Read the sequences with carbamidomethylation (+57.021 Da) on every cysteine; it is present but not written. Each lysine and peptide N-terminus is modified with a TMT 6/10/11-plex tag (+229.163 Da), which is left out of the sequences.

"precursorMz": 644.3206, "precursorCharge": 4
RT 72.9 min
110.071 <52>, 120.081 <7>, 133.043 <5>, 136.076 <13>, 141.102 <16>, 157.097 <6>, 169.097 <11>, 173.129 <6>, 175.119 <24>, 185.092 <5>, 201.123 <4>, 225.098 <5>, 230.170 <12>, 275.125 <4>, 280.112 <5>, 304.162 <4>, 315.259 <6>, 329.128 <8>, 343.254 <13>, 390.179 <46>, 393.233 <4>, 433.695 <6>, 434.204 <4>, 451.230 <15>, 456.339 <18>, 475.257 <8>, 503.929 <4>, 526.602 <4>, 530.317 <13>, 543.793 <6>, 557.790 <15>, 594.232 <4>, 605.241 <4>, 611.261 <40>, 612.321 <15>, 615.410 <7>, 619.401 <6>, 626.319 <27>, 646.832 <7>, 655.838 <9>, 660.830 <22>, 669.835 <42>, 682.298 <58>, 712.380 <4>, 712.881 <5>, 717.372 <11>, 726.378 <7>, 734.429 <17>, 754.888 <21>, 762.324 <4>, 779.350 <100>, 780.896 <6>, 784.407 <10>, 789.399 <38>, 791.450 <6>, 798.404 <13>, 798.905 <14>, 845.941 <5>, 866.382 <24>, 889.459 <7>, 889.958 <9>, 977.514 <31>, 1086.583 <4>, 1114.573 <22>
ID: ILYDGADHHSIGSLSPACFER, confident, 99%
Backbone bonds with an ion: 19 of 20; Protein match: Aminotransferase (Synpcc7942_2545, Q31K44); Location: 208-228
Labelled peaks:
110.071 <52> [immonium H], 120.081 <7> [immonium F], 133.043 <5> [immonium C(cam)], 136.076 <13> [immonium Y], 141.102 <16> [int. PA-CO], 157.097 <6> [int. SP-CO], 169.097 <11> [int. PA], 173.129 <6> [int. SI-CO], 175.119 <24> [y_1], 185.092 <5> [int. SP], 201.123 <4> [int. SI], 225.098 <5> [int. HS], 230.170 <12> [cleaved tag], 275.125 <4> [int. HH], 280.112 <5> [n/a], 304.162 <4> [y_2], 315.259 <6> [a_1], 329.128 <8> [int. PAC], 343.254 <13> [b_1], 390.179 <46> [y_6^2], 393.233 <4> [n/a], 433.695 <6> [y_7^2], 434.204 <4> [y_3-NH3], 451.230 <15> [y_3], 456.339 <18> [b_2], 475.257 <8> [n/a], 503.929 <4> [n/a], 526.602 <4> [n/a], 530.317 <13> [n/a], 543.793 <6> [n/a], 557.790 <15> [b_8^2], 594.232 <4> [y_4-NH3], 605.241 <4> [int. PACFE], 611.261 <40> [y_4], 612.321 <15> [n/a], 615.410 <7> [n/a], 619.401 <6> [b_3], 626.319 <27> [b_9^2], 646.832 <7> [n/a], 655.838 <9> [n/a], 660.830 <22> [b_10-H2O^2], 669.835 <42> [b_10^2], 682.298 <58> [y_5], 712.380 <4> [n/a], 712.881 <5> [n/a], 717.372 <11> [b_11-H2O^2], 726.378 <7> [b_11^2], 734.429 <17> [b_4], 754.888 <21> [b_12^2], 762.324 <4> [y_6-NH3], 779.350 <100> [y_6], 780.896 <6> [n/a], 784.407 <10> [n/a], 789.399 <38> [b_13-H2O^2], 791.450 <6> [b_5], 798.404 <13> [b_13^2], 798.905 <14> [b_13^2 iso1], 845.941 <5> [b_14-H2O^2], 866.382 <24> [y_7], 889.459 <7> [b_15-H2O^2], 889.958 <9> [b_15-H2O^2 iso1], 977.514 <31> [b_7], 1086.583 <4> [a_8], 1114.573 <22> [b_8]

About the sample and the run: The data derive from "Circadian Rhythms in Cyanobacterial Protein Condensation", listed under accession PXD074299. The sample was obtained from Synechococcus elongatus PCC 7942 = FACHB-805. The sample: strain: PCC 7942; time: dawn; extract: soluble supernatant fraction. Protease used: trypsin. Setup: Orbitrap Fusion Lumos, HCD.